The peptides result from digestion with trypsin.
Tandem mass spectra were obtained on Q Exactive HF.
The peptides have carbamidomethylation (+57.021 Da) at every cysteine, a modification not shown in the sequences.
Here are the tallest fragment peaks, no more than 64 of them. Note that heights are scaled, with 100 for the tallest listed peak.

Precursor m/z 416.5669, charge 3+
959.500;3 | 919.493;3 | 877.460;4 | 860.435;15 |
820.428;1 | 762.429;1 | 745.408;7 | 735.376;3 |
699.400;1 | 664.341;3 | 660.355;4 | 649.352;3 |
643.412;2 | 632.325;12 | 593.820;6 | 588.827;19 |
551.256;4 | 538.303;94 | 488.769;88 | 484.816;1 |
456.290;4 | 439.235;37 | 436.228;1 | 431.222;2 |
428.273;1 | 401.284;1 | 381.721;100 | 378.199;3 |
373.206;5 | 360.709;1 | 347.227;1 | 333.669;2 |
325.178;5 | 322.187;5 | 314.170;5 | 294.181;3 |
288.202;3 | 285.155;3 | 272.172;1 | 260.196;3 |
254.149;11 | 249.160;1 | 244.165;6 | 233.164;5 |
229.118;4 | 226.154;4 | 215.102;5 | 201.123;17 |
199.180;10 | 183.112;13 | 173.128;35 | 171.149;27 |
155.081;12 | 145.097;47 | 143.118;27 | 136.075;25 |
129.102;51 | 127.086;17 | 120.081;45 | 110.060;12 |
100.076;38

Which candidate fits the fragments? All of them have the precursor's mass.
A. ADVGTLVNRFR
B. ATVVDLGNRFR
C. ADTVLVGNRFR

It is B, ATVVDLGNRFR. b and y ions matched in the spectrum: 2 for A, 10 for B and 4 for C.

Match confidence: 99%
Annotation: y2 = 322.187, y5 = 649.352, y5++ = 325.178, y6 = 762.429, y6++ = 381.721, y7 = 877.460, y7++ = 439.235, y8++ = 488.769, y9++ = 538.303, y10++ = 588.827, y5-NH3 = 632.325, y6-NH3 = 745.408, y6-NH3++ = 373.206, y7-NH3 = 860.435, y8-NH3 = 959.500, b2-H2O = 155.081, b3-H2O = 254.149, a2 = 145.097, a3 = 244.165, TV-CO internal = 173.128, TV-H2O internal = 183.112, TV internal = 201.123, VD internal = 215.102, DL internal = 229.118, LGN internal = 285.155, VVD internal = 314.170, immonium F = 120.081